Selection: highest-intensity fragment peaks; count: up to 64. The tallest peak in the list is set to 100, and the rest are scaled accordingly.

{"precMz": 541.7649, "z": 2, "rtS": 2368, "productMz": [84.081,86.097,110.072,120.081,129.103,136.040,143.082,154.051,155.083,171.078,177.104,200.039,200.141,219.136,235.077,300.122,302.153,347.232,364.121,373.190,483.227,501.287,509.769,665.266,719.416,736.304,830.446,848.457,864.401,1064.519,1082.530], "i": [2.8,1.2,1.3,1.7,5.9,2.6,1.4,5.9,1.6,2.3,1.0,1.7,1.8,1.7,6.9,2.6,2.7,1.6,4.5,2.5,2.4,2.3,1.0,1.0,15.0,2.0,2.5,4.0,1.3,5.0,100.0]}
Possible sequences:
- SM(ox)EPGFAKTV 99%
Mods: oxidation on M2
Precursor mass error: +3.6 ppm
Share of listed intensity explained: 85%
Bonds covered: 6 of 9
Protein match: Kelch-like protein 11 (KLHL11, Q9NVR0)
Location: 414-423
Precursor neutral mass: 1081.515 Da
Identified fragments: p (1082.530); y7 (719.416); b2 (235.077); b3 (364.121); y8 (848.457); immonium K-NH3 (84.081); internal-PGF (302.153); b3-CH4SO (300.122); y8-H2O (830.446); internal-PGFA (373.190); b9²⁺ (483.227); b2-CH4SO (171.078); internal-PGFAK (501.287); b7 (736.304); y2 (219.136); immonium F (120.081); y3 (347.232); b8 (864.401); b6 (665.266); p-CH4SO²⁺ (509.769)

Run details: The material is from Homo sapiens. Recorded for this sample: run type: fraction series; strain: SK-N-MC expressing HLA-A*02:01; material: cells; health: Ewing sarcoma; treatment: untreated; extract: HLA class I peptides (bb7.2 immunoprecipitation); fraction: 7. Protease digestion: not performed. Instrument | Orbitrap Fusion.